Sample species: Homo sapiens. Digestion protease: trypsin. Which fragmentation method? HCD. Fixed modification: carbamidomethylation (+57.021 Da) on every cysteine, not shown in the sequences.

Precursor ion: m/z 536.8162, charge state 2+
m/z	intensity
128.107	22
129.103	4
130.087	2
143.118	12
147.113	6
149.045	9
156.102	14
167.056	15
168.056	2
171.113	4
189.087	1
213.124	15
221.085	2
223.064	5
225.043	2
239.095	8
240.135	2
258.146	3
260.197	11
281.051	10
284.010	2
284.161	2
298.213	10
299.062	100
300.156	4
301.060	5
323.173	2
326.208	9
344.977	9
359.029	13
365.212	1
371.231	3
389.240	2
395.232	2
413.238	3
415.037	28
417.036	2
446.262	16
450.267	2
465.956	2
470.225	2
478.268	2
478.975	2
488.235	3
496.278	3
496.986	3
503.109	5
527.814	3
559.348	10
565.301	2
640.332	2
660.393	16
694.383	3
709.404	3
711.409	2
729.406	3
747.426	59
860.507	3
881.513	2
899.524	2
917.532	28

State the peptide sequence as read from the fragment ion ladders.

The precursor has m/z 536.8162 and charge 2+, which gives a neutral mass of 1071.618 Da.

Starting from water plus a proton (19.018), the y series reads from the C-terminus:
y1 147.113: +128.095 = K
y2 260.197: +113.084 = L/I
y3 389.240: +129.043 = E
y4 446.262: +57.022 = G
y5 559.348: +113.086 = L/I
y6 660.393: +101.045 = T
y7 747.426: +87.033 = S
y8 860.507: +113.081 = L/I
y9 917.532: +57.025 = G
Taking the last y ion from MH+ leaves 155.09 = L/I with the terminal +42.01

Series: b; read from: N-terminus; start: a proton (1.007):
b1 156.102: +155.095 = L/I with the terminal +42.01
b2 213.124: +57.022 = G
b3 326.208: +113.084 = L/I
b4 413.238: +87.030 = S

The peptide in the match is [Acetyl]-LGLSTLGELK, at 1071.618 Da by calculation. Note that the steps do not separate L from I.

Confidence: confident, 99%
Explained peaks:
a1	128.11
y1-H2O	129.10
y1-NH3	130.09
internal GL-CO	143.12
y1	147.11
b1	156.10
internal GL	171.11
internal ST	189.09
b2	213.12
internal GLS-H2O	240.14
internal GLS	258.15
y2	260.20
a3	298.21
internal LGE	300.16
b3	326.21
y7-H2O++	365.21
y3-H2O	371.23
y3	389.24
b4-H2O	395.23
b4	413.24
y4	446.26
y9-H2O++	450.27
b5-H2O	496.28
precursor-H2O++	527.81
y5	559.35
y6	660.39
y7	747.43
y8	860.51
y9-H2O	899.52
y9	917.53